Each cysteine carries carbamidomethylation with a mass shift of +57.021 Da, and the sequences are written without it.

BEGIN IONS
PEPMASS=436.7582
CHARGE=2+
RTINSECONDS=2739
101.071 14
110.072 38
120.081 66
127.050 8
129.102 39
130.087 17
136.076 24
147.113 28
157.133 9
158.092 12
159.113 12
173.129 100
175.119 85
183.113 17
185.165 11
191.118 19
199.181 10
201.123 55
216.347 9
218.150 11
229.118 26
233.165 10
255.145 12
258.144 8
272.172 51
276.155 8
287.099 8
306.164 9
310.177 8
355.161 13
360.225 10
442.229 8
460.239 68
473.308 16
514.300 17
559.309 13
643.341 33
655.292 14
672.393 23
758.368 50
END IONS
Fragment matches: 129.102 y_1-18 | 130.087 y_1-17 | 147.113 y_1 | 173.129 a_2 | 183.113 b_2-18 | 201.123 b_2 | 258.144 y_2-18 | 276.155 y_2 | 442.229 y_4-18 | 460.239 y_4 | 559.309 y_5 | 672.393 y_6
Assignment: TVIVPSEK
How sure: 99%
PTMs: none
Mass error: +0.4 ppm
Explained intensity: 39%
Backbone bonds with an ion: 5 of 7

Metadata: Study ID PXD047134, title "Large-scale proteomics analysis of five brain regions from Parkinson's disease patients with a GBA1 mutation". This sample is of Homo sapiens origin. Tissue lysed in 5% SDS, S-Trap digestion with trypsin, nanoUPLC C18 (T3 HSS) 150 min gradient, Q Exactive HFX, data-dependent acquisition Top20. The sample: material: brain tissue; clinical group: idiopathic Parkinson's disease. The protease here was trypsin. Tandem mass spectra were obtained by HCD.